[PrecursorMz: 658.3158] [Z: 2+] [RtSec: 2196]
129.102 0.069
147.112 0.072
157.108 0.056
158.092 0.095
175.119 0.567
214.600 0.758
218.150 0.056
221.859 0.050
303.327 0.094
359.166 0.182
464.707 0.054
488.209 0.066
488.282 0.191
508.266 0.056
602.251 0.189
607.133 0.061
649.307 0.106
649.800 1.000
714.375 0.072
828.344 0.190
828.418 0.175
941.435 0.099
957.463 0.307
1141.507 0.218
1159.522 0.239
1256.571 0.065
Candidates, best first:
- RSDENPEIAER - almost certain
Calculated mass: 1314.6164 Da
Intensity explained: 74%
Bonds covered: 7 of 10
Measured neutral mass: 1314.617 Da
Fragment ions: precursor-NH3++ = 649.80, y1+ = 175.12, y8+ = 957.46, y10+ = 1159.52, b10+ = 1141.51, y4+ = 488.28, b7+ = 828.34, b5+ = 602.25, b3+ = 359.17, y7+ = 828.42, precursor-H2O++ = 649.31, b8+ = 941.44, y1-NH3+ = 158.09, y6+ = 714.38, b4+ = 488.21, y1-H2O+ = 157.11

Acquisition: Conditions of this sample: organism: microbial mat metagenome (Epsilon- and Gammaproteobacteria); material: filamentous microbial biofilm; setting: shallow-water marine gas vent, about 3 m depth; extract: total protein, Laemmli buffer and urea, in-gel trypsin digest; method: label-free nanoLC-MS/MS, C18, Q Exactive HF, data-dependent acquisition. Enzymatic digestion was performed using trypsin.